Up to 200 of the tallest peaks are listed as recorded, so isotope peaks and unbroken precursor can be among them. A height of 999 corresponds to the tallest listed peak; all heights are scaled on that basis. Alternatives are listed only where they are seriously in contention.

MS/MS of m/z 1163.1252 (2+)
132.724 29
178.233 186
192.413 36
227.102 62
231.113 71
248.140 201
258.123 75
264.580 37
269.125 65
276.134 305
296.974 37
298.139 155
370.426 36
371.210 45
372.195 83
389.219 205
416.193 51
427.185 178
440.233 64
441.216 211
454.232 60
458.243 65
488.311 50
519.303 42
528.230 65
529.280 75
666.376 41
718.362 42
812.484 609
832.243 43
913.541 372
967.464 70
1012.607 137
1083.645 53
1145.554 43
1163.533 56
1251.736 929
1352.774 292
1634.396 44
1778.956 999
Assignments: 488.311 (y4+); 812.484 (y7+ +PNI); 913.541 (y8+ +T); 1012.607 (y9+ +V); 1083.645 (y10+ +A); 1251.736 (y12+ +PA); 1352.774 (y13+ +T); 1778.956 (y17+); 276.134 (b2+ +QF); 389.219 (b3+ +I); 258.123 (b2-H2O+); 371.210 (b3-H2O+); 372.195 (b3-NH3+); 458.243 (b4-H2O+); 529.280 (b5-H2O+); 248.140 (a2+); 227.102 (internal-PE); 298.139 (internal-APE); 427.185 (internal-PEAE); 454.232 (internal-PNIE); 528.230 (internal-PEAET)
Likeliest peptide: QFISAPEAETPAAVTPNIELVK (0.90)
Modifications: none
Molecular formula: C105H169N25O34
Monoisotopic mass: 2324.2264 Da
Matched intensity: 81%
Cleavages seen: 10 of 21
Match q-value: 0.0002
Protein's organism: Trichoplusia ni

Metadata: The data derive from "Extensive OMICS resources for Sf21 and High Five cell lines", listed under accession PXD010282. Organisms in this study: Spodoptera frugiperda and Trichoplusia ni. The sample: strain: High Five; material: cells; extract: tryptic peptides, high pH reversed-phase prefractionated; method: MaxQuant Andromeda peak list, HCD FTMS. Digest: trypsin. Charge deconvolution was applied to those fragments whose charge was readable.